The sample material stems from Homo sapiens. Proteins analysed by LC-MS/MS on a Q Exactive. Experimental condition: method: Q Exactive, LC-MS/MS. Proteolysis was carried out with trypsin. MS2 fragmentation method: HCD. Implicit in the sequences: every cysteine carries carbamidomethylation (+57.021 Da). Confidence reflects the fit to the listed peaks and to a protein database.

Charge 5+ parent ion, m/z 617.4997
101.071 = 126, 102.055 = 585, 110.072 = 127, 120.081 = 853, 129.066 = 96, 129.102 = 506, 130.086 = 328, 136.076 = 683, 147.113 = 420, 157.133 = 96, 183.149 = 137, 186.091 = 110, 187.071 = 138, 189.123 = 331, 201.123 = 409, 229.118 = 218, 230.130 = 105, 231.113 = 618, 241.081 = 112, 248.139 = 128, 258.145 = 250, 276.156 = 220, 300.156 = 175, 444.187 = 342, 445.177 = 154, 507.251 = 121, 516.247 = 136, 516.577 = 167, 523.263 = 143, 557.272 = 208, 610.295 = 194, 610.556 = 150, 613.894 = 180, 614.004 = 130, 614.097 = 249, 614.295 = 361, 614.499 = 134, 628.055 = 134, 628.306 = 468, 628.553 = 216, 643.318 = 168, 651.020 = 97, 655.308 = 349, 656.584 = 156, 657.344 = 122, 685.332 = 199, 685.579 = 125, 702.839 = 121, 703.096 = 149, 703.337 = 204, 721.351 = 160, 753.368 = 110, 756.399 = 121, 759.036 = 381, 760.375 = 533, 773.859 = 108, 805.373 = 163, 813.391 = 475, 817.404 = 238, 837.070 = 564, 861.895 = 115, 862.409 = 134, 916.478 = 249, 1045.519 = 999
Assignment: QFADIAYNYRHGQPIPRVEYMEEEK
Assignment confidence: high, 90%
Next best: none found
Chemical formula: C138H203N37O42S; Precursor error: +0.5 ppm; Explained intensity: 61%; Species: Homo sapiens; Precursor neutral mass: 3082.462 Da; Order not fixed by the main ion series: Q1-I5, N8-Q13, P14-I15, P16-E23
Ion assignments: 101.071 a1 | 102.055 immonium E | 110.072 immonium H | 120.081 immonium F | 129.102 y1-H2O | 130.086 y1-NH3 | 136.076 immonium Y | 147.113 y1 | 187.071 int. AD | 201.123 int. DI-CO | 229.118 int. DI | 248.139 a2 | 258.145 y2-H2O | 276.156 y2 | 300.156 int. ADI | 444.187 b4-H2O | 507.251 y12^3+ | 557.272 b5-H2O | 613.894 prec-H2O^5+ | 614.097 prec-NH3^5+ | 614.295 prec-NH3^5+ 13C | 614.499 prec-NH3^5+ 13C2 | 628.306 b6-H2O | 655.308 y10^2+ | 702.839 y11-H2O^2+ | 703.337 y11-NH3^2+ | 759.036 y18^3+ | 760.375 y12^2+ | 773.859 b13-H2O^2+ | 813.391 y19^3+ | 837.070 y20^3+